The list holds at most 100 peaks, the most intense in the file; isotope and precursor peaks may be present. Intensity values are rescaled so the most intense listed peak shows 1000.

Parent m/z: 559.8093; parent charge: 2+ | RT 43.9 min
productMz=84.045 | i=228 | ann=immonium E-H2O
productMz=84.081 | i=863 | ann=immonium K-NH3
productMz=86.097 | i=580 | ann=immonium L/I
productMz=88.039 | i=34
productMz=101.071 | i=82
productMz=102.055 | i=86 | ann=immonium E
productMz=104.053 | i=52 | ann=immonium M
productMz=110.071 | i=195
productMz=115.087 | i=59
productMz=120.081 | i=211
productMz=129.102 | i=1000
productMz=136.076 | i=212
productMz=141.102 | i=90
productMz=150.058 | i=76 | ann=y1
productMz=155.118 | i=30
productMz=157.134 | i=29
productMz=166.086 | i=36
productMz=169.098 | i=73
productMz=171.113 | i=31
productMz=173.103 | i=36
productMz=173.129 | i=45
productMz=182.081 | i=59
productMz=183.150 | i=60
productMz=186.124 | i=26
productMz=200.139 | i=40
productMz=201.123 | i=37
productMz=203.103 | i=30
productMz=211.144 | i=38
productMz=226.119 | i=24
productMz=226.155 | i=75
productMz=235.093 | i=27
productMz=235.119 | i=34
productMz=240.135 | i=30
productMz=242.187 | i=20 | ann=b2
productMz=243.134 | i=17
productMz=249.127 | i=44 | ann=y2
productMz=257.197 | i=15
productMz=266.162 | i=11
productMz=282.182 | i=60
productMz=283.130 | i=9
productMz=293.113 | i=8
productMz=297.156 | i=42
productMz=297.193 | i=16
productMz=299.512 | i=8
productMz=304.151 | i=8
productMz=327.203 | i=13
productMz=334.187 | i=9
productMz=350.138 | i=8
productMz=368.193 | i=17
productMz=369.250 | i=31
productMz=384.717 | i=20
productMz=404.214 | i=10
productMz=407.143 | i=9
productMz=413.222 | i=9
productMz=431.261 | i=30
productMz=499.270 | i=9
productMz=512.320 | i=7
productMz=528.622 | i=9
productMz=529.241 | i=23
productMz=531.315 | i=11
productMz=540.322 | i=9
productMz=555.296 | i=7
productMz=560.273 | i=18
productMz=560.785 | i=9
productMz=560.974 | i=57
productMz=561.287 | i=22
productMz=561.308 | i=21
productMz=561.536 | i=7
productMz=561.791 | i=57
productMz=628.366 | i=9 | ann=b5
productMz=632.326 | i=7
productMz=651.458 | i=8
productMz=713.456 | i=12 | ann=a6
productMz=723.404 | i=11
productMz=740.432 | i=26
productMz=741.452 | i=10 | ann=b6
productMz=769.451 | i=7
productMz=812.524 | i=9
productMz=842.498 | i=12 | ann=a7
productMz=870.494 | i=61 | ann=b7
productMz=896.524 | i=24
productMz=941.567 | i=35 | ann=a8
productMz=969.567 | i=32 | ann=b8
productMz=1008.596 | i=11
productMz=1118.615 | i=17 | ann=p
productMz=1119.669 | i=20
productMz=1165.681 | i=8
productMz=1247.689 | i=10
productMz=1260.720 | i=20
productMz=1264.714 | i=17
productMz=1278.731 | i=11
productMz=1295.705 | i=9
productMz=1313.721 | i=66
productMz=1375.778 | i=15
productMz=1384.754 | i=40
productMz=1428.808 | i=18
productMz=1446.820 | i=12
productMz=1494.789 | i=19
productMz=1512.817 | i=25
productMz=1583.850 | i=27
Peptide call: KLKEEIEVM
Certainty: 0.95
Other contenders: none
Modified residues: none
Monoisotopic mass: 1117.6053 Da
Precursor mass error: -1.1 ppm
Intensity explained: 37%
Bonds covered: 5 of 8
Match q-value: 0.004
Source protein: CAAX prenyl protease 1 homolog (ZMPSTE24, O75844)
Position in protein: 233-241
Protein's organism: Homo sapiens
Measured neutral mass: 1117.604 Da

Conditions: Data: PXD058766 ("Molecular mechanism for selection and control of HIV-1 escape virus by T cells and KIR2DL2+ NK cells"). Species in the dataset: Homo sapiens and Human immunodeficiency virus 1. Sample conditions: strain: CD4.221-C*12:02; material: B lymphoblastoid cells; treatment: HIV-1 NL4-3 PolV472A infection; genotype: virus Pol V472A mutant; time: 3 days post infection; extract: HLA class I peptides (W6/32 immunoprecipitation); fraction: even fraction pool. These are peptides measured without any protease digest. The instrument was Q Exactive HF.